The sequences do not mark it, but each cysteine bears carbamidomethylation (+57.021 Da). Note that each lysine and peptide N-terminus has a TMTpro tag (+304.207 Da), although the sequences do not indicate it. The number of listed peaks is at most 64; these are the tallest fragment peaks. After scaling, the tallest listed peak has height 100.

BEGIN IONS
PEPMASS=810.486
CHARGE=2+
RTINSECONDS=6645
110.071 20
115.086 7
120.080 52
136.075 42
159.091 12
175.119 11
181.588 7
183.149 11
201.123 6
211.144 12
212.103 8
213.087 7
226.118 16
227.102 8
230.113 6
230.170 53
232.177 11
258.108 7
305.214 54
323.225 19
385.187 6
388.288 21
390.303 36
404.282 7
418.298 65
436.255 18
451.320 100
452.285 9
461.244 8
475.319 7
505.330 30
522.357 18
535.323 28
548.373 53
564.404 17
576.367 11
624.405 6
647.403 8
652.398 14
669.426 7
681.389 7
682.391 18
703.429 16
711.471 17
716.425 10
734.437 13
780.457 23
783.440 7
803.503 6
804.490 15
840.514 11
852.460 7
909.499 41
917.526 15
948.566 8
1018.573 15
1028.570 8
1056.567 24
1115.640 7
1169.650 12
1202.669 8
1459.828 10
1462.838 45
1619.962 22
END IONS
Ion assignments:
* 120.080 = imm F
* 305.214 = tag ion
* 390.303 = a1
* 418.298 = b1
* 451.320 = y1
* 505.330 = b2
* 564.404 = y2
* 624.405 = a3
* 652.398 = b3
* 711.471 = y3
* 780.457 = b4
* 840.514 = y4
* 909.499 = b5
* 1028.570 = a6
* 1056.567 = b6
* 1115.640 = y6
* 1169.650 = b7
* 1202.669 = y7
* 1619.962 = parent
Possible peptides: {"LSFQEFLK": "confident"}
PTMs: only the fixed ones
Chemical formula: C65[13C]14H124N12[15N]4O19
Monoisotopic mass: 1618.9580 Da
Share of listed intensity explained: 45%
Bond coverage: 7 of 7
Protein match: Follistatin-related protein 1 (Fstl1, Q62356)
Position in protein: 211-218
Precursor neutral mass: 1618.957 Da
Order taken from the database: none

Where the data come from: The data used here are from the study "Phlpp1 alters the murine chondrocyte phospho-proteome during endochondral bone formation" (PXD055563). The sample was prepared from Mus musculus. The sample: material: chondrocytes; extract: total protein (unenriched); fraction: 07. Protease for the digest: trypsin. Tandem mass spectra were obtained on Orbitrap Fusion Lumos.